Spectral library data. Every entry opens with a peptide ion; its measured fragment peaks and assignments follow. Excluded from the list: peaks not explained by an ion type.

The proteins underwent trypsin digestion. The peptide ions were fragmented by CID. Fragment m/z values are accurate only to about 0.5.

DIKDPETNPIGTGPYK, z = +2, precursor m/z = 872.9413
339.32[2%] (b3-H2O)
357.35[5%] (b3)
407.28[2%] (y3)
464.29[6%] (y4)
472.28[30%] (b4)
473.36[7%] (b4 M+1)
622.43[10%] (y6)
637.52[3%] (y12++)
698.42[4%] (b6)
735.42[2%] (y7)
759.15[68%] (y14++)
815.68[92%] (y15++)
832.59[29%] (y8)
833.63[14%] (y8 M+1)
895.56[6%] (b8-H2O)
913.58[10%] (b8)
914.55[2%] (b8 M+1)
946.63[9%] (y9)
947.63[5%] (y9 M+1)
1047.63[14%] (y10)
1048.68[3%] (y10 M+1)
1123.71[8%] (b10)
1124.64[3%] (b10 M+1)
1176.65[4%] (y11)
1255.78[3%] (y12-H2O)
1256.71[5%] (y12-NH3)
1273.74[100%] (y12)
1274.76[53%] (y12 M+1)
1370.78[2%] (y13-H2O)
1388.77[31%] (y13)
1389.84[19%] (y13 M+1)
Confidence: near certain

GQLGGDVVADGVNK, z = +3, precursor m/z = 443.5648
186.12[14%] (b2)
351.60[45%] (y7++)
363.58[60%] (b8++)
413.14[23%] (b5)
417.37[41%] (y4)
437.89[28%] (parent-H2O+++)
456.78[17%] (b10++)
532.19[54%] (y5)
572.39[65%] (y12++)
603.39[100%] (y6)
627.46[67%] (b7)
702.46[49%] (y7)
Confidence: near certain

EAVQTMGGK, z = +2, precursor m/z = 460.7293
201.08[3%] (b2)
244.16[3%] (y3-NH3)
261.14[20%] (y3)
282.15[14%] (b3-H2O)
302.17[4%] (y6-H2O++)
311.18[10%] (y6++)
360.73[23%] (y7++)
392.24[14%] (y4)
410.22[22%] (b4-H2O)
451.77[100%] (parent-H2O++)
493.31[62%] (y5)
494.28[7%] (y5 M+1)
511.28[14%] (b5-H2O)
604.34[5%] (y6-NH3)
621.35[35%] (y6)
622.41[4%] (y6 M+1)
642.35[7%] (b6-H2O)
643.43[2%] (b6-H2O M+1)
699.31[4%] (b7-H2O)
720.47[10%] (y7)
Confidence: near certain

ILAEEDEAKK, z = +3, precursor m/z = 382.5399
199.14[10%] (a2)
227.15[8%] (b2)
460.33[100%] (y8++)
516.90[30%] (y9++)
Confidence: near certain

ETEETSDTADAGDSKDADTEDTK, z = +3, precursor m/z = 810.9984
471.12[11%] (b4-H2O)
472.26[3%] (b4-H2O M+1)
572.28[23%] (b5-H2O)
641.19[18%] (y12++)
676.68[15%] (y13++)
708.46[7%] (y6)
792.46[40%] (b7)
820.50[14%] (y16++)
878.02[47%] (y17++)
912.49[5%] (y18-H2O++)
920.07[5%] (b18++)
921.27[38%] (y18++)
972.10[100%] (y19++)
1036.34[28%] (y20++)
1101.23[23%] (y21++)
1132.49[5%] (b11-H2O)
Confidence: near certain